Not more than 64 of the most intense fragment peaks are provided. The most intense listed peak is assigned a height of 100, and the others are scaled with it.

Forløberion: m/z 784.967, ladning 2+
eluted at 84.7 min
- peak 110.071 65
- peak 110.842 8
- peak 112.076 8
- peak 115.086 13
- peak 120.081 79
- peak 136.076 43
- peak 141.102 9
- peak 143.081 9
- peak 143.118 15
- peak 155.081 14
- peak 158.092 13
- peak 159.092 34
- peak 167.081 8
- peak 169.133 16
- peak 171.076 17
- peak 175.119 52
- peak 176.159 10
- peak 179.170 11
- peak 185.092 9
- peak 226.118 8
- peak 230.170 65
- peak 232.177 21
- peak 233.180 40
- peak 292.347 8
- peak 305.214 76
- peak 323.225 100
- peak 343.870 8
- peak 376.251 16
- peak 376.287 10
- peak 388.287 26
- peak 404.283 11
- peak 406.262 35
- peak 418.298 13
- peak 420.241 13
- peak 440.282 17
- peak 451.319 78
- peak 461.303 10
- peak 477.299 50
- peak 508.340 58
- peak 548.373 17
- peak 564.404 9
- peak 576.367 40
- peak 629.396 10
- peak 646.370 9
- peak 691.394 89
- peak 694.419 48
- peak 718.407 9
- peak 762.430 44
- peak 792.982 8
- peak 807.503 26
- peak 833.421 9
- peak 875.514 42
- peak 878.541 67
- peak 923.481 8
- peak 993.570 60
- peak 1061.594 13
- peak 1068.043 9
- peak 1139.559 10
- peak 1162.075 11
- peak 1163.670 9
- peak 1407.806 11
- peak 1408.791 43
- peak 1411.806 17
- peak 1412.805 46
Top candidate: [+304.2071]-TAVN[+0.9840]ALWGK[+304.2071]
Conf.: high, 99%
Elemental formula: C60[13C]14H119N13[15N]4O19
Calculated mass: 1567.9219 Da
Intensity explained: 45%
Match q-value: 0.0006
From protein: Hemoglobin subunit delta (HBD, P02042)
Neutral mass: 1567.919 Da
Stretches of unproven order: none
Interpreted peaks:
- peak 110.071 65 <none>
- peak 110.842 8 <none>
- peak 112.076 8 <none>
- peak 115.086 13 <none>
- peak 120.081 79 <none>
- peak 136.076 43 <none>
- peak 141.102 9 <none>
- peak 143.081 9 <none>
- peak 143.118 15 <none>
- peak 155.081 14 <none>
- peak 158.092 13 <none>
- peak 159.092 34 <imm(W)>
- peak 167.081 8 <none>
- peak 169.133 16 <none>
- peak 171.076 17 <none>
- peak 175.119 52 <none>
- peak 176.159 10 <none>
- peak 179.170 11 <none>
- peak 185.092 9 <none>
- peak 226.118 8 <none>
- peak 230.170 65 <none>
- peak 232.177 21 <none>
- peak 233.180 40 <none>
- peak 292.347 8 <none>
- peak 305.214 76 <intact tag>
- peak 323.225 100 <none>
- peak 343.870 8 <none>
- peak 376.251 16 <none>
- peak 376.287 10 <none>
- peak 388.287 26 <none>
- peak 404.283 11 <none>
- peak 406.262 35 <b1>
- peak 418.298 13 <none>
- peak 420.241 13 <none>
- peak 440.282 17 <none>
- peak 451.319 78 <y1>
- peak 461.303 10 <none>
- peak 477.299 50 <b2>
- peak 508.340 58 <y2>
- peak 548.373 17 <a3>
- peak 564.404 9 <none>
- peak 576.367 40 <b3>
- peak 629.396 10 <none>
- peak 646.370 9 <none>
- peak 691.394 89 <b4>
- peak 694.419 48 <y3>
- peak 718.407 9 <none>
- peak 762.430 44 <b5>
- peak 792.982 8 <none>
- peak 807.503 26 <y4>
- peak 833.421 9 <none>
- peak 875.514 42 <b6>
- peak 878.541 67 <y5>
- peak 923.481 8 <none>
- peak 993.570 60 <y6>
- peak 1061.594 13 <b7>
- peak 1068.043 9 <none>
- peak 1139.559 10 <none>
- peak 1162.075 11 <none>
- peak 1163.670 9 <y8>
- peak 1407.806 11 <none>
- peak 1408.791 43 <none>
- peak 1411.806 17 <none>
- peak 1412.805 46 <none>

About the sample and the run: Sampled organism(s): Homo sapiens. The enzyme used for digestion was trypsin. The instrument in this experiment was Orbitrap Exploris 480; ions were fragmented by HCD.